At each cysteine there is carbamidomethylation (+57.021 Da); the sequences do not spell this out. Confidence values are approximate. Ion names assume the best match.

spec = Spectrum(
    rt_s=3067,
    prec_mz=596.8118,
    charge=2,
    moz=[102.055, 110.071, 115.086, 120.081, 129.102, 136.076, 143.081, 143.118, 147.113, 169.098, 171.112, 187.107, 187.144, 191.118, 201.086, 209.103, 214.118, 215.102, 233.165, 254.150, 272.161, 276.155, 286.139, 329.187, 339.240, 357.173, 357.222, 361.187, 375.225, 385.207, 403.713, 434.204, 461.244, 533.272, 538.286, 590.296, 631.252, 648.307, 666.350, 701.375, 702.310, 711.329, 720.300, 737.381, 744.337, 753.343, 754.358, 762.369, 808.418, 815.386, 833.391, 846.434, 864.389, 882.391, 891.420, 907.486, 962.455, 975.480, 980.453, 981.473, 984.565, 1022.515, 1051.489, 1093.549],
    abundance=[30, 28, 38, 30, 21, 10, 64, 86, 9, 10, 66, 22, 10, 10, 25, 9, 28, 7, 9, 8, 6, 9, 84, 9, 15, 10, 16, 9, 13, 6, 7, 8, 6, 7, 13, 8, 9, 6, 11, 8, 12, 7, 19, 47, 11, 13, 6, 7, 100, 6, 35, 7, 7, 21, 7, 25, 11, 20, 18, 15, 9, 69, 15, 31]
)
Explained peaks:
y1 +K: 147.113
y2 +E: 276.155
y3 +V: 375.225
y4 +Y: 538.286
y5 +Q: 666.350
y6 +A: 737.381
y7 +A: 808.418
y8 +V: 907.486
y9 +D: 1022.515
y10 +A: 1093.549
b2 +VA: 171.112
b3 +D: 286.139
b4 +V: 385.207
y1-18: 129.102
a2: 143.118
int DV-28: 187.107
int DV: 215.102
int ADVA: 357.173
int AAQY: 434.204
imm E: 102.055
imm Y: 136.076
Rank 1: VADVAAQYVEK (0.99)
Error: -3.8 ppm | Intensity explained: 52% | Bond coverage: 10 of 10 | From protein: 4-hydroxy-3-methylbut-2-en-1-yl diphosphate synthase (flavodoxin) (ispG, A0A6N2WAY4) | Observed mass: 1191.609 Da | Order not shown by the fragments: none
Probably co-isolated: AAAFIKEDEEA, charge 2, m/z 597.29; its peaks: b2 143.081, b3 214.118, b4 361.187, y6 720.300, y7 833.391, b8 846.434, b9 975.480, y8 980.453, y9 1051.489

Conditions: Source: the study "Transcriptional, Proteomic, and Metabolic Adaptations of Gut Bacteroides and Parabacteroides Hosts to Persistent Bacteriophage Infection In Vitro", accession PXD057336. The study asks how gut Bacteroides and Parabacteroides hosts adapt to persistent phage infection (crAss-like and other phages), allowing phage and host to coexist. Four phage-host pairs were serially co-cultured with phage, or without phage as controls, for 5 days in FAB medium, with 4 biological replicates each. Cell pellets and culture supernatants were collected at mid-log phase on day 5 for proteomics. The digest was prepared with trypsin. For these measurements the instrument was Orbitrap Exploris 480 and fragmentation was done by HCD.